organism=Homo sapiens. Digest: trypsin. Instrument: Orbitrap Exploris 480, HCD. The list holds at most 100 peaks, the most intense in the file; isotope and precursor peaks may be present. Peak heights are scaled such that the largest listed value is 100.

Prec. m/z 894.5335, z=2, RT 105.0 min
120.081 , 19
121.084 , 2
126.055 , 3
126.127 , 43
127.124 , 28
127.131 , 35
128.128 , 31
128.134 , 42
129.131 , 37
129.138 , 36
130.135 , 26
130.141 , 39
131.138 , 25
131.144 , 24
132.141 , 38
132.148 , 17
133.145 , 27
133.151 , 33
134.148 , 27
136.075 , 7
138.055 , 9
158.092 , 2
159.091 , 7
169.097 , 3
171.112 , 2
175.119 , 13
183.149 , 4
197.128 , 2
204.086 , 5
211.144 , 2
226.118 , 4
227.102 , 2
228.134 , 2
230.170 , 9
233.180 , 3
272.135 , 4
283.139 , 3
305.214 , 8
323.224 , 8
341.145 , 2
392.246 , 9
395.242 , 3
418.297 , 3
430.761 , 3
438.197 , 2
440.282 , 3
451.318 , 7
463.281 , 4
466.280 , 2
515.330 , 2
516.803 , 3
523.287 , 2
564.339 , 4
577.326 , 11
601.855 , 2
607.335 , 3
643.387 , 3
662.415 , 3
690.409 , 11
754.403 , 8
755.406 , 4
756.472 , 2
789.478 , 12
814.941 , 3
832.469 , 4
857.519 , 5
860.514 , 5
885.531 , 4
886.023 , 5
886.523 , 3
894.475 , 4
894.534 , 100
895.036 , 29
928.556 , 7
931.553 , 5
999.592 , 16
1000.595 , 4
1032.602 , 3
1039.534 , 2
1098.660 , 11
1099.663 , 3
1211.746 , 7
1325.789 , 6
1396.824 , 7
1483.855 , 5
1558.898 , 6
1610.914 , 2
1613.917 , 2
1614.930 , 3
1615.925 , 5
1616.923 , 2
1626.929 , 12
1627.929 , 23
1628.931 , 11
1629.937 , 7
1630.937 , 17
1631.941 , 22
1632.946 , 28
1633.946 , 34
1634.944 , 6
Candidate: (tmtpro)-SANLVAATLGAILNR, very high, 99%
Modified residues: a TMTpro tag on the N-terminus; Elemental formula: C72[13C]7H139N21[15N]2O23; Monoisotopic mass: 1787.0590 Da; Mass error: -3.6 ppm; Share of listed intensity explained: 70%; Backbone bonds with an ion: 11 of 14; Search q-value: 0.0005; Measured neutral mass: 1787.052 Da
Ions assigned: 175.119 is y1, 515.330 is y4, 643.387 is y6, 756.472 is y7, 857.519 is y8, 928.556 is y9, 999.592 is y10, 1098.660 is y11, 1211.746 is y12, 1325.789 is y13, 1396.824 is y14, 392.246 is b1, 463.281 is b2, 577.326 is b3, 690.409 is b4, 789.478 is b5, 860.514 is b6, 931.553 is b7, 1032.602 is b8, 158.092 is y1-NH3, 272.135 is y2-NH3, 662.415 is a4, 885.531 is p-H2O 2+, 886.023 is p-NH3 2+, 894.534 is p 2+, 305.214 is tag ion, 126.127 is tag reporter, 127.124 is tag reporter, 127.131 is tag reporter, 128.128 is tag reporter, 128.134 is tag reporter, 129.131 is tag reporter, 129.138 is tag reporter, 130.135 is tag reporter, 130.141 is tag reporter, 131.138 is tag reporter, 131.144 is tag reporter, 132.141 is tag reporter, 132.148 is tag reporter, 133.145 is tag reporter, 133.151 is tag reporter, 134.148 is tag reporter, 886.523 is p-NH3 2+ M+1, 895.036 is p 2+ M+1, 1000.595 is y10 M+1, 1099.663 is y11 M+1